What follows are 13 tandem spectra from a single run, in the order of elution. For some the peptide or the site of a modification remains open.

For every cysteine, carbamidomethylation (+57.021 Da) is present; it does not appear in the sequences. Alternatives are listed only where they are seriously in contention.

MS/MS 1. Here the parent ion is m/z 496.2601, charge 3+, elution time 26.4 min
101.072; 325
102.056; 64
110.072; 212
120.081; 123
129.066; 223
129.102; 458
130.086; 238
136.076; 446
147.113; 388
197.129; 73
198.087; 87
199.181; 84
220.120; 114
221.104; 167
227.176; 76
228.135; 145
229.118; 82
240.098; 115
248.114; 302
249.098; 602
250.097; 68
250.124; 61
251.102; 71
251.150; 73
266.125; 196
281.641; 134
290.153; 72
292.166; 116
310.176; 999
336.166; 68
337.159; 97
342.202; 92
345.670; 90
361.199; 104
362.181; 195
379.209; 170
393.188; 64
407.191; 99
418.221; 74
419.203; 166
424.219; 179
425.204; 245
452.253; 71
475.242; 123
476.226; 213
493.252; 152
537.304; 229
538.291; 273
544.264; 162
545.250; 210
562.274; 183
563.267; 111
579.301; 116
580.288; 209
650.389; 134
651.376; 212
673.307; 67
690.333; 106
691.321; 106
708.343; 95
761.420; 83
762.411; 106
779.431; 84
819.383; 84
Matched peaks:
| m/z | ion |
|---|---|
| 147.113 | y1 |
| 310.176 | y2 |
| 425.204 | y3 |
| 538.291 | y4 |
| 651.376 | y5 |
| 779.431 | y6 |
| 266.125 | b2 |
| 379.209 | b3 |
| 493.252 | b5 |
| 580.288 | b6 |
| 708.343 | b7 |
| 475.242 | b9^2+ |
| 129.102 | y1-18 |
| 130.086 | y1-17 |
| 292.166 | y2-18 |
| 407.191 | y3-18 |
| 762.411 | y6-17 |
| 248.114 | b2-18 |
| 249.098 | b2-17 |
| 361.199 | b3-18 |
| 362.181 | b3-17 |
| 418.221 | b4-18 |
| 419.203 | b4-17 |
| 476.226 | b5-17 |
| 562.274 | b6-18 |
| 281.641 | b6-18^2+ |
| 690.333 | b7-18 |
| 691.321 | b7-17 |
| 345.670 | b7-18^2+ |
| 819.383 | b8-17 |
| 101.072 | a1 |
| 199.181 | internal LL-28 |
| 227.176 | internal LL |
| 228.135 | internal LGG |
| 229.118 | internal LN(+0.98) |
| 251.150 | internal HL |
| 342.202 | internal LLN(+0.98) |
| 110.072 | imm H |
| 136.076 | imm Y |
Sequence: QHLGGSQQLLN(+0.98)YK, low, 60% / QHLGGSQQ(+0.98)LLNYK, very low, 35%

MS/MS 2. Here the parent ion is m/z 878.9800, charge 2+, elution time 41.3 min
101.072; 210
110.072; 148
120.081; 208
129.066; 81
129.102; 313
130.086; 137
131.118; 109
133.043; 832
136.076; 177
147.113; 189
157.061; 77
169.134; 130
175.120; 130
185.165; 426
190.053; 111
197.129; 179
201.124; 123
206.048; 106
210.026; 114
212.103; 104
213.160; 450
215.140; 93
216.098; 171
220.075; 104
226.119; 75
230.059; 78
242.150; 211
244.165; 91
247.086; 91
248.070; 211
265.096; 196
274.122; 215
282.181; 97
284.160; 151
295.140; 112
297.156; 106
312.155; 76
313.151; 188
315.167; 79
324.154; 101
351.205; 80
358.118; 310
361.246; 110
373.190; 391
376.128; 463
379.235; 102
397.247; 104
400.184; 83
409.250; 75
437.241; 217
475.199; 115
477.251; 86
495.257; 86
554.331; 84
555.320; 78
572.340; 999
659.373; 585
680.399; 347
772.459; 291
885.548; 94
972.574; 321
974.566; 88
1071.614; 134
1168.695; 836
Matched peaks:
| m/z | ion |
|---|---|
| 147.113 | y1 |
| 361.246 | y3 |
| 572.340 | y5 |
| 659.373 | y6 |
| 772.459 | y7 |
| 885.548 | y8 |
| 972.574 | y9 |
| 1168.695 | y11 |
| 213.160 | b2 |
| 373.190 | b3 |
| 129.102 | y1-18 |
| 130.086 | y1-17 |
| 554.331 | y5-18 |
| 555.320 | y5-17 |
| 185.165 | a2 |
| 284.160 | internal PVS |
| 295.140 | internal PNT-18 |
| 313.151 | internal PNT |
| 397.247 | internal PVSI |
| 400.184 | internal SPNT |
| 133.043 | imm C(cam) |
Sequence: VLCSQ(+0.98)PVSILSPNTLK, high, 95%
Molecular formula: C77H133N19O25S

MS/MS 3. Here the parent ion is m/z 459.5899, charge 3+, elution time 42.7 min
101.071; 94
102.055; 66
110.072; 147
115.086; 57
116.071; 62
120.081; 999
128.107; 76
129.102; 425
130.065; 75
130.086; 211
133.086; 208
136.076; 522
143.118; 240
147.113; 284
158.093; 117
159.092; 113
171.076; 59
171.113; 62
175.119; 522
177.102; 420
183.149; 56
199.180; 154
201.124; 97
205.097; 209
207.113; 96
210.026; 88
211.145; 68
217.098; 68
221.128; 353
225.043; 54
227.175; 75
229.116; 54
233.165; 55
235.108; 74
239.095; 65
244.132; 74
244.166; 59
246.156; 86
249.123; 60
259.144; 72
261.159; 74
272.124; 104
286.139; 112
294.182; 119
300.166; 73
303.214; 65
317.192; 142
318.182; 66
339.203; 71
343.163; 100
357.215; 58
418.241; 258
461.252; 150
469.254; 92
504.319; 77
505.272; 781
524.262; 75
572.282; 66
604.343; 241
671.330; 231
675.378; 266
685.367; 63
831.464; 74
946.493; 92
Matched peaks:
| m/z | ion |
|---|---|
| 175.119 | y1 |
| 246.156 | y2 |
| 317.192 | y3 |
| 418.241 | y4 |
| 505.272 | y5 |
| 604.343 | y6 |
| 675.378 | y7 |
| 831.464 | y9 |
| 946.493 | y10 |
| 205.097 | b2 |
| 318.182 | b3 |
| 158.093 | y1-17 |
| 244.132 | y5-18^2+ |
| 177.102 | a2 |
| 143.118 | internal VA-28 |
| 171.113 | internal VA |
| 199.180 | internal IL-28 |
| 201.124 | internal LD-28 |
| 227.175 | internal IL |
| 229.116 | internal LD |
| 233.165 | internal FI-28 |
| 261.159 | internal FI |
| 272.124 | internal DGV |
| 286.139 | internal LDG |
| 343.163 | internal DGVA |
| 357.215 | internal VAVS |
| 120.081 | imm F |
Sequence: GFILDGVAVSTAAR, very high, 99%
Molecular formula: C61H101N17O19

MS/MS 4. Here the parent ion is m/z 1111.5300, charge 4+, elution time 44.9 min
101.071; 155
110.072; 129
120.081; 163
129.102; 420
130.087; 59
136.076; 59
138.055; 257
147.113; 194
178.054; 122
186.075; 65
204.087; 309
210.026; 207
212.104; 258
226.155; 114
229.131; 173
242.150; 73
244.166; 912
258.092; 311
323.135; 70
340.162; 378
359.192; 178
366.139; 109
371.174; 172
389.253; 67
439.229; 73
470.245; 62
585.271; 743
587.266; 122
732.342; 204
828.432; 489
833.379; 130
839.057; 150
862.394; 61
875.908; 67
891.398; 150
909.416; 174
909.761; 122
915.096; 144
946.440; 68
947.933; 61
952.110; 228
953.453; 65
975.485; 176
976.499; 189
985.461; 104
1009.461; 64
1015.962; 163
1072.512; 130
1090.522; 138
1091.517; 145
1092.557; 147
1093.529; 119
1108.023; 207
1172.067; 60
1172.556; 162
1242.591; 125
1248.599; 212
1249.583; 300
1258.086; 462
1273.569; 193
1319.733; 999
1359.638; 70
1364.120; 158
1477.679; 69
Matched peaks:
| m/z | ion |
|---|---|
| 147.113 | y1 |
| 244.166 | y2 |
| 359.192 | y3 |
| 828.432 | y7 |
| 975.485 | y8 |
| 1090.522 | y9 |
| 1248.599 | y11 |
| 862.394 | b7 |
| 1009.461 | b8 |
| 1273.569 | b10 |
| 833.379 | b14^2+ |
| 1015.962 | b17^2+ |
| 1072.512 | b18^2+ |
| 1108.023 | b19^2+ |
| 1172.067 | b20^2+ |
| 1258.086 | b22^2+ |
| 839.057 | b22^3+ |
| 909.416 | b24^3+ |
| 952.110 | b25^3+ |
| 129.102 | y1-18 |
| 130.087 | y1-17 |
| 226.155 | y2-18 |
| 1359.638 | y12-17 |
| 1249.583 | b22-17^2+ |
| 212.104 | internal PN |
| 242.150 | internal LQ |
| 258.092 | internal PC |
| 340.162 | internal PNQ |
| 371.174 | internal PCL |
| 439.229 | internal PNQV |
| 470.245 | internal PCLV |
| 585.271 | internal PCLVD |
| 101.071 | imm Q |
| 110.072 | imm H |
| 120.081 | imm F |
| 136.076 | imm Y |
| 1091.517 | y9 isotope |
Sequence: KFTSTCHFTYPASHDLHLAQGDPNQVLQSADFPCLVDPK at M+1, low, 45% / KFTSTCHFTYPASHDLHLAQGDPN(+0.98)QVLQSADFPCLVDPK, very low, 35% / KFTSTCHFTYPASHDLHLAQGDPNQ(+0.98)VLQSADFPCLVDPK, very low, 5%

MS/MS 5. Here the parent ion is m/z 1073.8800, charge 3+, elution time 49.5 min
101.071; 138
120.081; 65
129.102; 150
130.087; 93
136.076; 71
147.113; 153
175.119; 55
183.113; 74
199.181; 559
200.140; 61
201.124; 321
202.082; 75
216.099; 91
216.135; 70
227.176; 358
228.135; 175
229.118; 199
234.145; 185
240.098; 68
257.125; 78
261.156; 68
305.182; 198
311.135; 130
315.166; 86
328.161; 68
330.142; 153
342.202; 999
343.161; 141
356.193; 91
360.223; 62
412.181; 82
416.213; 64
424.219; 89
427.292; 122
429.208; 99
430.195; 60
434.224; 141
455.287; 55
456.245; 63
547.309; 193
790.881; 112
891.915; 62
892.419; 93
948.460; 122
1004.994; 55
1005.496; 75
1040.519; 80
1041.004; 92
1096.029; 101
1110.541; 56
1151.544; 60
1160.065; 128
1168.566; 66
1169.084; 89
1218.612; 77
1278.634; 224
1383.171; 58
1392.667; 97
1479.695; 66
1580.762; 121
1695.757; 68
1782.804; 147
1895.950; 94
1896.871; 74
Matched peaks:
| m/z | ion |
|---|---|
| 147.113 | y1 |
| 234.145 | y2 |
| 305.182 | y3 |
| 434.224 | y4 |
| 547.309 | y5 |
| 1110.541 | y9 |
| 1278.634 | y11 |
| 1392.667 | y12 |
| 1479.695 | y13 |
| 1580.762 | y14 |
| 790.881 | y14^2+ |
| 1782.804 | y16 |
| 891.915 | y16^2+ |
| 948.460 | y17^2+ |
| 1004.994 | y18^2+ |
| 1040.519 | y19^2+ |
| 1168.566 | y21^2+ |
| 227.176 | b2 |
| 342.202 | b3 |
| 455.287 | b4 |
| 129.102 | y1-18 |
| 130.087 | y1-17 |
| 216.135 | y2-18 |
| 416.213 | y4-18 |
| 1096.029 | y20-17^2+ |
| 1160.065 | y21-17^2+ |
| 199.181 | a2 |
| 427.292 | a4 |
| 183.113 | internal LS-18 |
| 200.140 | internal IN-28 |
| 201.124 | internal LS |
| 202.082 | internal NS |
| 216.099 | internal SQ |
| 228.135 | internal IN |
| 229.118 | internal LD |
| 257.125 | internal QQ |
| 315.166 | internal INS |
| 328.161 | internal QQA |
| 330.142 | internal NSQ |
| 343.161 | internal DIN |
| 356.193 | internal QVQ |
| 429.208 | internal NSQV |
| 430.195 | internal DINS |
| 456.245 | internal LDIN |
| 101.071 | imm Q |
| 136.076 | imm Y |
| 892.419 | y16^2+ isotope |
| 1005.496 | y18^2+ isotope |
Sequence: ILDINSQVQQALLSDTSNPAYREDIEASK at M+1, high, 85%
Molecular formula: C137H224N38O51

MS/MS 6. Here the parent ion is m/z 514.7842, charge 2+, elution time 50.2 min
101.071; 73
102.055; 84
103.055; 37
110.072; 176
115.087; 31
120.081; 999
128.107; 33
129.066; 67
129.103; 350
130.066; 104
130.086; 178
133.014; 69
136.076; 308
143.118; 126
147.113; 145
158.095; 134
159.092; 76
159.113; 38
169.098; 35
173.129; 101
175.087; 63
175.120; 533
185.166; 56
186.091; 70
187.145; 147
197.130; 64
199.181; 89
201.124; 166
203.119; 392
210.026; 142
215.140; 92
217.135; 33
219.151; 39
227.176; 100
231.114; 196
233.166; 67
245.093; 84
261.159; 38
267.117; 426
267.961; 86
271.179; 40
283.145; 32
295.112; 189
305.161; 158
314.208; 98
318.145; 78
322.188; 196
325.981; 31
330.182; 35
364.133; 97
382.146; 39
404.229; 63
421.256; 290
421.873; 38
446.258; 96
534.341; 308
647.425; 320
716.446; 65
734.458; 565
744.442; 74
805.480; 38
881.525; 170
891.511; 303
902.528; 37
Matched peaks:
| m/z | ion |
|---|---|
| 175.120 | y1 |
| 322.188 | y2 |
| 421.256 | y3 |
| 534.341 | y4 |
| 647.425 | y5 |
| 734.458 | y6 |
| 881.525 | y7 |
| 295.112 | b2 |
| 382.146 | b3 |
| 158.095 | y1-17 |
| 305.161 | y2-17 |
| 404.229 | y3-17 |
| 716.446 | y6-18 |
| 231.114 | b2-64 |
| 318.145 | b3-64 |
| 364.133 | b3-18 |
| 267.117 | a2 |
| 173.129 | internal SL-28 |
| 199.181 | internal LL-28 |
| 201.124 | internal SL |
| 227.176 | internal LL |
| 314.208 | internal SLL |
| 120.081 | imm F |
Sequence: M(+15.99)FSLLVFR, very high, 99%
Molecular formula: C49H77N11O11S

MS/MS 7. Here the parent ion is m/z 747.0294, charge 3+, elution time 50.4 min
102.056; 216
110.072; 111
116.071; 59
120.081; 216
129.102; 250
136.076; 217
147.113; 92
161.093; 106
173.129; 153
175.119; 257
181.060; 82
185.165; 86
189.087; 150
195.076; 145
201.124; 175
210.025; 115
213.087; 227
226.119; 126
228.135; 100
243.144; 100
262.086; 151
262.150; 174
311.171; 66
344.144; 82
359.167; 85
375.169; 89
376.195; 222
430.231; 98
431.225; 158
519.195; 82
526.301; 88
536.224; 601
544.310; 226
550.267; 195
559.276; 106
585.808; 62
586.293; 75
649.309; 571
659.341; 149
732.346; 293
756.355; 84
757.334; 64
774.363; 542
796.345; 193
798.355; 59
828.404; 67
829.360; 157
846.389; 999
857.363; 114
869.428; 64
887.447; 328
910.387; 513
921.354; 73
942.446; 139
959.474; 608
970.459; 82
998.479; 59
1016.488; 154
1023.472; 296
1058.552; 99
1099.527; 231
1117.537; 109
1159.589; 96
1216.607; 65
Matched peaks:
| m/z | ion |
|---|---|
| 175.119 | y1 |
| 262.150 | y2 |
| 376.195 | y3 |
| 536.224 | y4 |
| 649.309 | y5 |
| 796.345 | y6 |
| 910.387 | y7 |
| 1023.472 | y8 |
| 189.087 | b2 |
| 431.225 | b4 |
| 544.310 | b5 |
| 659.341 | b6 |
| 774.363 | b7 |
| 887.447 | b8 |
| 1016.488 | b9 |
| 1117.537 | b10 |
| 559.276 | b10^2+ |
| 1216.607 | b11 |
| 359.167 | y3-17 |
| 519.195 | y4-17 |
| 732.346 | y6-64 |
| 846.389 | y7-64 |
| 959.474 | y8-64 |
| 1159.589 | y10-64 |
| 526.301 | b5-18 |
| 756.355 | b7-18 |
| 757.334 | b7-17 |
| 998.479 | b9-18 |
| 1099.527 | b10-18 |
| 550.267 | b10-18^2+ |
| 161.093 | a2 |
| 173.129 | internal TV-28 |
| 201.124 | internal TV |
| 228.135 | internal IN |
| 243.144 | internal NK |
| 262.086 | internal NM(+15.99) |
| 344.144 | internal IDD |
| 375.169 | internal INM(+15.99) |
| 102.056 | imm E |
Sequence: TSNKIDDIETVINM(+15.99)LCNSR, very high, 99%
Molecular formula: C90H155N27O35S2

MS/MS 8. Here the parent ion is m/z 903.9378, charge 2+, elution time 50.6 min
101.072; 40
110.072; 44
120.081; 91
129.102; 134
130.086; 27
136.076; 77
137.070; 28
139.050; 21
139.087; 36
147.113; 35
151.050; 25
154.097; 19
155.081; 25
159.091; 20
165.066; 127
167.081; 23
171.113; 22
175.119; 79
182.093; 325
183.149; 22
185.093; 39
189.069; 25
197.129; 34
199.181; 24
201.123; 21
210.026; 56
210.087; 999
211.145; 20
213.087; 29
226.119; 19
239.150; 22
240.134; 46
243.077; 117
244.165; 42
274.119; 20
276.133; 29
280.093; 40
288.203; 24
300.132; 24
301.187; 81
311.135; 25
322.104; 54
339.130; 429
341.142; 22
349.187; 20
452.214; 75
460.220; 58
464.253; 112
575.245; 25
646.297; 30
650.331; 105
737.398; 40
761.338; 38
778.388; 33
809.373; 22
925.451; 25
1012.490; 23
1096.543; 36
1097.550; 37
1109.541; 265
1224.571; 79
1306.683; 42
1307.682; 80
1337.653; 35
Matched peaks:
| m/z | ion |
|---|---|
| 147.113 | y1 |
| 244.165 | y2 |
| 301.187 | y3 |
| 464.253 | y4 |
| 650.331 | y5 |
| 778.388 | y6 |
| 925.451 | y7 |
| 1012.490 | y8 |
| 1109.541 | y9 |
| 1224.571 | y10 |
| 1337.653 | y11 |
| 129.102 | y1-18 |
| 130.086 | y1-17 |
| 210.087 | b2-18 |
| 339.130 | b3-18 |
| 452.214 | b4-18 |
| 155.081 | internal GP |
| 167.081 | internal PS-18 |
| 185.093 | internal PS |
| 213.087 | internal DP |
| 276.133 | internal FQ |
| 460.220 | internal PSFQ |
| 646.297 | internal PSFQW |
| 101.072 | imm Q |
| 120.081 | imm F |
| 136.076 | imm Y |
| 159.091 | imm W |
Sequence: (+42.01)-NAELIDPSFQWYGPK, very high, 99%
Molecular formula: C85H119N19O25

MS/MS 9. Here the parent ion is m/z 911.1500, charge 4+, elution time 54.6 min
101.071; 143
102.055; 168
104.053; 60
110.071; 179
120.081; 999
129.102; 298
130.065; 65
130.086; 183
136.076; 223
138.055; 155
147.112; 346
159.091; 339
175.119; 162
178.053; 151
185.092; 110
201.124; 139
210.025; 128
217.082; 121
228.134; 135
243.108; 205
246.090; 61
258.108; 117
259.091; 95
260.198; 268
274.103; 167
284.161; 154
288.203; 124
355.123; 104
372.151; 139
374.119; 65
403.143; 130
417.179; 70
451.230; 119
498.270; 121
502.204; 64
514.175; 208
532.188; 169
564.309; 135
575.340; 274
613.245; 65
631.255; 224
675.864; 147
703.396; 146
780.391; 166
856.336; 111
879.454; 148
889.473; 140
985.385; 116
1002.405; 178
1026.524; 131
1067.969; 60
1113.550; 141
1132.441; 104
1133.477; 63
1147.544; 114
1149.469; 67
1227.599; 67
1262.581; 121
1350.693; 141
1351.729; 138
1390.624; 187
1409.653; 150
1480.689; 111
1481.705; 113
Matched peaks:
| m/z | ion |
|---|---|
| 147.112 | y1 |
| 260.198 | y2 |
| 575.340 | y5 |
| 703.396 | y6 |
| 889.473 | y7 |
| 1147.544 | y9 |
| 1262.581 | y10 |
| 1409.653 | y11 |
| 1480.689 | y12 |
| 274.103 | b3 |
| 403.143 | b4 |
| 532.188 | b5 |
| 631.255 | b6 |
| 1002.405 | b9 |
| 1149.469 | b10 |
| 129.102 | y1-18 |
| 130.086 | y1-17 |
| 514.175 | b5-18 |
| 613.245 | b6-18 |
| 856.336 | b8-17 |
| 985.385 | b9-17 |
| 1132.441 | b10-17 |
| 217.082 | internal ES |
| 228.134 | internal IN |
| 243.108 | internal NQ |
| 246.090 | internal NM |
| 258.108 | internal QE |
| 259.091 | internal EE |
| 372.151 | internal NQE |
| 374.119 | internal DEE |
| 101.071 | imm Q |
| 102.055 | imm E |
| 104.053 | imm M |
| 110.071 | imm H |
| 120.081 | imm F |
| 159.091 | imm W |
| 1481.705 | y12 isotope |
Sequence: TGDEEVNQEFINMNESDAHAFDEEWQSEVLK at M+1, low, 50% / TGDEEVNQEFINMN(+0.98)ESDAHAFDEEWQSEVLK, low, 40%

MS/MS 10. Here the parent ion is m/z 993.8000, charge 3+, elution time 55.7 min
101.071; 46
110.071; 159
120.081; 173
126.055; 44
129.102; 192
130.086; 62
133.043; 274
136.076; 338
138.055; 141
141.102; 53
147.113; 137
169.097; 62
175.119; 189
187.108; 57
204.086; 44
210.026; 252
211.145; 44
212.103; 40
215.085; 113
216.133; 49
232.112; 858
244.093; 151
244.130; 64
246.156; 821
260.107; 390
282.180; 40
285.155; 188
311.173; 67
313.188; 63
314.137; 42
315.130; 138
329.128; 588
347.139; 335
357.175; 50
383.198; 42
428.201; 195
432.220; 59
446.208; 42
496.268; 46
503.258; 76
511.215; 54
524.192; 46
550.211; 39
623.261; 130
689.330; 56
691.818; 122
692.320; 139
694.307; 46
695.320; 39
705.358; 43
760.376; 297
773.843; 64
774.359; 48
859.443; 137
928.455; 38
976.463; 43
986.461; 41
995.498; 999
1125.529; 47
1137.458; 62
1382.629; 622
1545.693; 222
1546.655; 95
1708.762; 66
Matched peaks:
| m/z | ion |
|---|---|
| 175.119 | y1 |
| 246.156 | y2 |
| 432.220 | y4 |
| 503.258 | y5 |
| 760.376 | y7 |
| 859.443 | y8 |
| 1382.629 | y12 |
| 691.818 | y12^2+ |
| 1545.693 | y13 |
| 1708.762 | y14 |
| 260.107 | b2 |
| 347.139 | b3 |
| 446.208 | b4 |
| 329.128 | b3-18 |
| 428.201 | b4-18 |
| 133.043 | a1 |
| 232.112 | a2 |
| 169.097 | internal VS-18 |
| 187.108 | internal VS |
| 244.093 | internal DQ |
| 285.155 | internal LGN |
| 315.130 | internal ADQ |
| 357.175 | internal DQL |
| 524.192 | internal PCEH |
| 623.261 | internal PCEHV |
| 101.071 | imm Q |
| 110.071 | imm H |
| 136.076 | imm Y |
| 692.320 | y12^2+ isotope |
Sequence: CVSVLGNLADQLYYPCEHVAWAADAR at M+1, low, 40% / CVSVLGN(+0.98)LADQLYYPCEHVAWAADAR, very low, 30% / CVSVLGNLADQ(+0.98)LYYPCEHVAWAADAR, very low, 15%

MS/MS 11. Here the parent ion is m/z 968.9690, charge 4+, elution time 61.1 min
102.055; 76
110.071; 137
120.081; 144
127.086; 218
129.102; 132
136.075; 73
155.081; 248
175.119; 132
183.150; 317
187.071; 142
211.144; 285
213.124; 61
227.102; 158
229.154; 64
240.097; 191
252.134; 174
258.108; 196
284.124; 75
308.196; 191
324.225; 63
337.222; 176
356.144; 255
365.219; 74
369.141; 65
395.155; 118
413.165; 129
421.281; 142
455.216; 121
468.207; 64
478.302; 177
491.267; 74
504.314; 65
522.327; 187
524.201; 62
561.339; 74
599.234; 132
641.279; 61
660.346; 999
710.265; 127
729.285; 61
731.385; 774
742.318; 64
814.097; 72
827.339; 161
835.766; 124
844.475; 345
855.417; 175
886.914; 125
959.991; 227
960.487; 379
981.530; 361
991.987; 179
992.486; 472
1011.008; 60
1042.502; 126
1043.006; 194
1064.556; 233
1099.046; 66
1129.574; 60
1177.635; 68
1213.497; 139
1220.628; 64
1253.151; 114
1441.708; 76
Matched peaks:
| m/z | ion |
|---|---|
| 175.119 | y1 |
| 660.346 | y5 |
| 731.385 | y6 |
| 844.475 | y7 |
| 981.530 | y8 |
| 491.267 | y8^2+ |
| 1441.708 | y12 |
| 886.914 | y15^2+ |
| 991.987 | y17^2+ |
| 1042.502 | y18^2+ |
| 1099.046 | y19^2+ |
| 187.071 | b2 |
| 599.234 | b6 |
| 827.339 | b8 |
| 1213.497 | b11 |
| 1064.556 | y9-64 |
| 959.991 | y17-64^2+ |
| 710.265 | b7-18 |
| 252.134 | internal GPP |
| 284.124 | internal EGP |
| 308.196 | internal PPL |
| 324.225 | internal PLL |
| 356.144 | internal PEE |
| 365.219 | internal GPPL |
| 413.165 | internal EGPE |
| 421.281 | internal PPLL |
| 455.216 | internal PEEV |
| 522.327 | internal PPLLT |
| 102.055 | imm E |
| 110.071 | imm H |
| 960.487 | y17-64^2+ isotope |
| 1043.006 | y18^2+ isotope |
Sequence: ADEGPEEVEQEVGPPLLTPLSEDAEIM(+15.99)HLAPWTTR, high, 90%
Molecular formula: C169H262N42O60S

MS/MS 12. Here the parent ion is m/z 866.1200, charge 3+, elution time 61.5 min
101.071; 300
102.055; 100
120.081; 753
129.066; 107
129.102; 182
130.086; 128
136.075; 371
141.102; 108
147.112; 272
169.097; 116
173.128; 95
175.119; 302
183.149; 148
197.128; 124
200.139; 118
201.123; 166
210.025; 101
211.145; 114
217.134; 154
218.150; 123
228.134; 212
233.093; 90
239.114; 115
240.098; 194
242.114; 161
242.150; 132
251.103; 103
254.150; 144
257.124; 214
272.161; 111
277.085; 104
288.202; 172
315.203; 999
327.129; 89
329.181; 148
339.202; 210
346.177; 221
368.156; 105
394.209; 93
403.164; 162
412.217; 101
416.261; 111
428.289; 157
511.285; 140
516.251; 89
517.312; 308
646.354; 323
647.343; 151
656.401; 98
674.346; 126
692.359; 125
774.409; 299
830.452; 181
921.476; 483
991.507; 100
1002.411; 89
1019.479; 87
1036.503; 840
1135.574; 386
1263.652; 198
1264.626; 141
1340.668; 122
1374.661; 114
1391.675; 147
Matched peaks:
| m/z | ion |
|---|---|
| 175.119 | y1 |
| 288.202 | y2 |
| 416.261 | y3 |
| 517.312 | y4 |
| 646.354 | y5 |
| 774.409 | y6 |
| 921.476 | y7 |
| 1036.503 | y8 |
| 1135.574 | y9 |
| 1391.675 | y11 |
| 251.103 | b2 |
| 692.359 | b7 |
| 1019.479 | y8-17 |
| 1374.661 | y11-17 |
| 233.093 | b2-18 |
| 346.177 | b3-18 |
| 674.346 | b7-18 |
| 173.128 | internal SL-28 |
| 200.139 | internal QV-28 |
| 201.123 | internal SL |
| 228.134 | internal QV |
| 242.150 | internal LQ |
| 254.150 | internal SLA-18 |
| 257.124 | internal QQ |
| 272.161 | internal SLA |
| 329.181 | internal SLQ |
| 101.071 | imm Q |
| 102.055 | imm E |
| 120.081 | imm F |
| 136.075 | imm Y |
Sequence: YSLATGVIASLQQQVDFQETQLR at M+1, high, 90%
Molecular formula: C114H183N31O38

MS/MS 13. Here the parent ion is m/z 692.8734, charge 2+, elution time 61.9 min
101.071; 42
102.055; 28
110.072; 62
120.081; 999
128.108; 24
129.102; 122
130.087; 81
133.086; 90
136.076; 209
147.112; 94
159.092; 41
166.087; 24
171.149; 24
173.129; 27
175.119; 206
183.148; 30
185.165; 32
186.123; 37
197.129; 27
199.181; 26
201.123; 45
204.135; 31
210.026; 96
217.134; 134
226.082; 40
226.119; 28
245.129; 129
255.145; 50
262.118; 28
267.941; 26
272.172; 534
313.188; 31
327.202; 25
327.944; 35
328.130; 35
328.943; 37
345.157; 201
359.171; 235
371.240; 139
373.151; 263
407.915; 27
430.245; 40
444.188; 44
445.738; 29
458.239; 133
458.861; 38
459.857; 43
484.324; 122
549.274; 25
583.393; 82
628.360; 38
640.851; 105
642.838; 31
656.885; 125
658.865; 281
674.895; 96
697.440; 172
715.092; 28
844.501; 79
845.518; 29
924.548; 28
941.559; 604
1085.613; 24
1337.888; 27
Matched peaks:
| m/z | ion |
|---|---|
| 175.119 | y1 |
| 272.172 | y2 |
| 371.240 | y3 |
| 484.324 | y4 |
| 583.393 | y5 |
| 697.440 | y6 |
| 844.501 | y7 |
| 941.559 | y8 |
| 226.082 | b2 |
| 373.151 | b3 |
| 444.188 | b4 |
| 255.145 | y2-17 |
| 345.157 | a3 |
| 197.129 | internal VP |
| 217.134 | internal PF-28 |
| 245.129 | internal PF |
| 262.118 | internal NF |
| 327.202 | internal NVL |
| 359.171 | internal PFN |
| 458.239 | internal PFNV |
| 101.071 | imm Q |
| 120.081 | imm F |
Sequence: (-17.03)-QNFAPFNVLVPR, very high, 99%
Molecular formula: C66H97N17O16

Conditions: The sample originates from Homo sapiens. Proteolysis was carried out with trypsin. How were the ions fragmented? By HCD.